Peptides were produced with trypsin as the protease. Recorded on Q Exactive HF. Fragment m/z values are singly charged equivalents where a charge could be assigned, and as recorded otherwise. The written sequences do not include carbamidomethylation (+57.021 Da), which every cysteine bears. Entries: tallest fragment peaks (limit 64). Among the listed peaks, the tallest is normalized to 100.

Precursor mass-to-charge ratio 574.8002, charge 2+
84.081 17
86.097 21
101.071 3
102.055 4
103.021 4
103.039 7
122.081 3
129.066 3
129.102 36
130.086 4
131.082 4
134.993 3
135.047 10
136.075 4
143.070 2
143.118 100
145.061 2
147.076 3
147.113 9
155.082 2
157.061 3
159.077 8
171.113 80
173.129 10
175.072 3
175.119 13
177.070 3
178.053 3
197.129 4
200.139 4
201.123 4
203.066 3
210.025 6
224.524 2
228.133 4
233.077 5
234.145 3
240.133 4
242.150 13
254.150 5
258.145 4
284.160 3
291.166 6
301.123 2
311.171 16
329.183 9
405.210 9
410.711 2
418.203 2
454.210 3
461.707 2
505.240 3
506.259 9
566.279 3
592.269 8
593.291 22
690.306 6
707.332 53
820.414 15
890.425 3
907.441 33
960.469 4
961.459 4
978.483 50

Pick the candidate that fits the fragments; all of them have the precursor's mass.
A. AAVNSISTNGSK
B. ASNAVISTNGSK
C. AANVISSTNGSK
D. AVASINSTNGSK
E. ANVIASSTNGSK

The answer is D. Matched b and y ions per candidate: 8 for A, 7 for B, 6 for C, 14 for D and 6 for E.

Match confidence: 99%
Identified fragments: 143.12 (a2) | 171.11 (b2) | 707.33 (y7) | 978.48 (y10) | 129.10 (y1-H2O) | 907.44 (y9) | 593.29 (y6) | 86.10 (immonium L/I) | 84.08 (immonium K-NH3) | 311.17 (b4-H2O) | 820.41 (y8) | 242.15 (b3) | 173.13 (int. SI-CO) | 329.18 (b4) | 405.21 (y4) | 506.26 (y5) | 147.11 (y1) | 159.08 (int. AS) | 291.17 (y3) | 690.31 (y7-NH3) | 201.12 (int. SI) | 130.09 (y1-NH3) | 131.08 (int. AS-CO) | 258.15 (int. VAS) | 960.47 (y10-H2O) | 228.13 (int. IN) | 200.14 (int. IN-CO) | 961.46 (y10-NH3) | 240.13 (int. VAS-H2O) | 566.28 (precursor-NH3^2) | 890.43 (y9-NH3) | 234.15 (y2) | 145.06 (int. GS) | 410.71 (y8^2)